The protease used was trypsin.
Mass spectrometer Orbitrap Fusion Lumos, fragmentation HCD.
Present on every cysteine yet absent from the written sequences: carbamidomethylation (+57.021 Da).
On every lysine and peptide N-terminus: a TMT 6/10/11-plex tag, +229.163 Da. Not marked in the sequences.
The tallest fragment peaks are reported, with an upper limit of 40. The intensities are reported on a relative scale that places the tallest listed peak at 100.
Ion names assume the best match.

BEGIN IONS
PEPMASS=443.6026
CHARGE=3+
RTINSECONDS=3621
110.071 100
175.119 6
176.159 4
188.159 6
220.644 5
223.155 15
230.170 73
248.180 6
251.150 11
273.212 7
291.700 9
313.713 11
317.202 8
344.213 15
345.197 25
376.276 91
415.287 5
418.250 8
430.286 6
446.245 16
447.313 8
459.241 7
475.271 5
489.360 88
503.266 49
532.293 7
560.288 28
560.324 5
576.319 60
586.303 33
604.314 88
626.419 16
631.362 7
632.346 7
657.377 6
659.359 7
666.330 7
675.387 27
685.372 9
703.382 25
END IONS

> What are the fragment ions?
376.276 y1
489.360 y2
626.419 y3
313.713 y3^2
345.197 b1
446.245 b2
503.266 b3
604.314 b4
703.382 b5
586.303 b4-H2O
685.372 b5-H2O
317.202 a1
418.250 a2
475.271 a3
576.319 a4
675.387 a5
223.155 internal HL-CO
251.150 internal HL
110.071 immonium H
230.170 tag ion

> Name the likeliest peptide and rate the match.
DTGTVHLK
Reliability: 99%